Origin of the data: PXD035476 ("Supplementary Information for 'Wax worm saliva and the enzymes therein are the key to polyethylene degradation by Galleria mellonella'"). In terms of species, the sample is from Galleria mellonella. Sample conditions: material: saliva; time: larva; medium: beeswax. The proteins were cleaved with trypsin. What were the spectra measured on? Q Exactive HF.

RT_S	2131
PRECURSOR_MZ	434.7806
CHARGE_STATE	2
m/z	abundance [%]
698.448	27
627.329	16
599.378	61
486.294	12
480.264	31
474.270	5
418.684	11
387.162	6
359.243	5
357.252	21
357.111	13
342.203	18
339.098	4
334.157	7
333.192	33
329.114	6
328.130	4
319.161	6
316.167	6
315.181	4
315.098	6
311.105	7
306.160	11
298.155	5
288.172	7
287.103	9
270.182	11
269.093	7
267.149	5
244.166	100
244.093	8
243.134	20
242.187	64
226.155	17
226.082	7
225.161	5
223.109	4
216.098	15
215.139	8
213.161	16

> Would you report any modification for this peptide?
Yes. Present: carbamidomethylation on the N-terminus.

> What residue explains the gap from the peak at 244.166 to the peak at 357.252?
Observed difference: 113.086. Matching residue: leucine or isoleucine (L/I). Residue mass: 113.084.

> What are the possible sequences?
1. [Carbamidomethyl]-LVIELPK, probability 85%
2. other, probability 15%

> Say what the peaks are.
213.161 internal-VI, 215.139 internal-IE-CO, 226.155 y2-H2O, 242.187 a2, 243.134 internal-IE, 244.166 y2, 270.182 b2, 342.203 internal-VIE, 357.252 y3, 486.294 y4, 599.378 y5, 698.448 y6

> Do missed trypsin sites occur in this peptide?
The peptide contains none.

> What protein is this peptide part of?
Juvenile hormone-binding protein (LOC113509668, A0A6J1W7X0), residues 121 to 127; number of other genes with the same peptide: 2.

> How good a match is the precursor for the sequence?
The expected m/z is 434.7788, making the error +4.2 ppm.